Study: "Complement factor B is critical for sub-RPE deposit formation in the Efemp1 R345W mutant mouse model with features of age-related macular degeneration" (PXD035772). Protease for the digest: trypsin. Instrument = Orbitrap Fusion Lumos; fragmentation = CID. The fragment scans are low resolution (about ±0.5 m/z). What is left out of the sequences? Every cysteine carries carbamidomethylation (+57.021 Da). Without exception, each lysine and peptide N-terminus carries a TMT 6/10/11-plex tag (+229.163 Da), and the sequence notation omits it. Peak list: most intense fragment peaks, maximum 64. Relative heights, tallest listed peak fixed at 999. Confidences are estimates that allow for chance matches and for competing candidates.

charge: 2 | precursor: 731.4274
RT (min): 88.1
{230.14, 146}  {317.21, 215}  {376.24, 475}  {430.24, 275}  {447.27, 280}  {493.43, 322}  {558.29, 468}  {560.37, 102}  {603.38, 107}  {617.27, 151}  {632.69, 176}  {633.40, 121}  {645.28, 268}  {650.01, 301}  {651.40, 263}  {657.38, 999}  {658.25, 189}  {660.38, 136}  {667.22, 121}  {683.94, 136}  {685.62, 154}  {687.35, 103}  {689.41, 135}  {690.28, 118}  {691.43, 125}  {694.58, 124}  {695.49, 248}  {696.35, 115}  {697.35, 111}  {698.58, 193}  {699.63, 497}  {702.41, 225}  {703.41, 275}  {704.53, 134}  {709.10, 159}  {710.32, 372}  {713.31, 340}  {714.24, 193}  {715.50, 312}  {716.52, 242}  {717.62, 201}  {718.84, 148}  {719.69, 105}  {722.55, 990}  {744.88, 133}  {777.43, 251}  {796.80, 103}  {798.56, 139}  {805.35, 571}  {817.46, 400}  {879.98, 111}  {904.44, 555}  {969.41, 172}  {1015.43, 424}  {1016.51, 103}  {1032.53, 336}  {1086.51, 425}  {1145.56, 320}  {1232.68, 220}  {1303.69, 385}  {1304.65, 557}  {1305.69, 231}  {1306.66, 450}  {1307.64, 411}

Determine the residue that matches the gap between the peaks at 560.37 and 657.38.
The residue mass of proline (P) is 97.05, which matches the gap of 97.01.

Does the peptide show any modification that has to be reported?
The answer is no.

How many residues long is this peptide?
Residue count: 9.

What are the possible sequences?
{"SLQSCPLAK": "almost certain"}

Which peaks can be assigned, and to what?
657.38 (y_4), 722.55 (parent-H2O++), 805.35 (b_5), 904.44 (y_6), 376.24 (y_1), 558.29 (b_3), 1086.51 (b_8), 1015.43 (b_7), 817.46 (y_5), 1032.53 (y_7), 1145.56 (y_8), 447.27 (y_2), 430.24 (b_2), 645.28 (b_4), 317.21 (b_1), 658.25 (y_4 13C), 1016.51 (b_7 13C), 560.37 (y_3)

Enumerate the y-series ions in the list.
y1, y2, y3, y4, y5, y6, y7 and y8.

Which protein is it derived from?
Myelin transcription factor 1 (Myt1, Q8CFC2), residues 50 to 58.

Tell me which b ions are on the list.
b1, b2, b3, b4, b5, b7 and b8.

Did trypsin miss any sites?
No.